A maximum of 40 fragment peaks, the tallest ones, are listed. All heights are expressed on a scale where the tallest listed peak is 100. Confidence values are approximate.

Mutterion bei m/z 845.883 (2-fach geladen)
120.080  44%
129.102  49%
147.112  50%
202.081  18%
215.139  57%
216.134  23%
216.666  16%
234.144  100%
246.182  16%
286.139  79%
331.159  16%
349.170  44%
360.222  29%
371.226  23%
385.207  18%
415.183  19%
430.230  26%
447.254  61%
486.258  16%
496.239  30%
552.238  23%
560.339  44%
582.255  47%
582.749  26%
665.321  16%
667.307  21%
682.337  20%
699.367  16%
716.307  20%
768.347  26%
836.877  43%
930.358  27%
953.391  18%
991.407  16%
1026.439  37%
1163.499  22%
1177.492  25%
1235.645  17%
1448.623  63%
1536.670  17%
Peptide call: EIN(deam)GIHEESNAFDSK
Confidence: very strong, 99%
Monoisotopic mass: 1689.7482 Da | Intensity explained: 67% | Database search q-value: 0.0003 | Order not shown by the fragments: E1-I2, S9-A11
Peak identities: y2 at 234.14, int IN(deam)G at 286.14, y13 at 1448.62, a2 at 215.14, y1 at 147.11, y1-H2O at 129.10, y10++ at 582.26, imm. F at 120.08, y3 at 349.17, prec-H2O++ at 836.88, y9 at 1026.44, y4 at 496.24, y7 at 768.35, b11-H2O at 1177.49, y2-H2O at 216.13, y10 at 1163.50, y12++ at 667.31, y13-NH3++ at 716.31, b4 at 415.18, int SN at 202.08, y3-H2O at 331.16, b6 at 665.32

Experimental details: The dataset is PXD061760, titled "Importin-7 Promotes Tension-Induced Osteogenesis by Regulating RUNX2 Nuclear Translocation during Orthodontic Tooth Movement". Taxonomy: Rattus norvegicus. The sample: material: bone marrow mesenchymal stem cells (lysate); pull-down: IgG control; extract: immunoprecipitate. Enzymatic digestion was performed using trypsin. Source instrument: Q Exactive. Fragment peaks have been charge-reduced to 1+ wherever their charge could be determined.